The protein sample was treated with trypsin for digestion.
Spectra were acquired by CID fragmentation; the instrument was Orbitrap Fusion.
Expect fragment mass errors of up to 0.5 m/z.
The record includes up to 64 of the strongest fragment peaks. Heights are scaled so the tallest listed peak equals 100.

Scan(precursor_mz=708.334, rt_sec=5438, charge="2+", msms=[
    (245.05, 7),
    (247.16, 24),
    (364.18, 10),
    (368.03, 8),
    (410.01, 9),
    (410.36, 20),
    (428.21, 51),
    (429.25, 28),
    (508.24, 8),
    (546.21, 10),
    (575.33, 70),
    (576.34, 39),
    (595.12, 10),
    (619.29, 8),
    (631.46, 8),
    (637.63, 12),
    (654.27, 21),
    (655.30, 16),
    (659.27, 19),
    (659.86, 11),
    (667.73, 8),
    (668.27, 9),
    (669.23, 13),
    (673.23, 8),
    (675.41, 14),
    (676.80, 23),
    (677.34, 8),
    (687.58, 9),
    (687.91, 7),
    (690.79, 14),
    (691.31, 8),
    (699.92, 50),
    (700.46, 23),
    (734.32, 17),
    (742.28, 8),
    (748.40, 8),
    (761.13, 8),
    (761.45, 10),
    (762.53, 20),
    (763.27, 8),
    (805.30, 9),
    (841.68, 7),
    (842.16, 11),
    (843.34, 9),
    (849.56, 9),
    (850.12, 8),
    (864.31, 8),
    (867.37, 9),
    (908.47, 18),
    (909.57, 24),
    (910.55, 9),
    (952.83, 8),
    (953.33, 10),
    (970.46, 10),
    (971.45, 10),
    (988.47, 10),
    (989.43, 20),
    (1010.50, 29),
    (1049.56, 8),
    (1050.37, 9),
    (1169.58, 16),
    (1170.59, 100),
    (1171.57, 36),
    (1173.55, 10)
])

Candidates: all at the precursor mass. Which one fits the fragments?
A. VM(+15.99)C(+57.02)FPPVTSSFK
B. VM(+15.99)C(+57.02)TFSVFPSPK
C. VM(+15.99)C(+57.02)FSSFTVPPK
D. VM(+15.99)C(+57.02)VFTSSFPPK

Choose B, VM(+15.99)C(+57.02)TFSVFPSPK.

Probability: 99%
Ions assigned: y5 at 575.33, y4 at 428.21, b2 at 247.16, y8 at 908.47, y10 at 1169.58, b5 at 655.30, y7 at 761.45, b8-H2O at 970.46, b8 at 988.47, b4 at 508.24, b6 at 742.28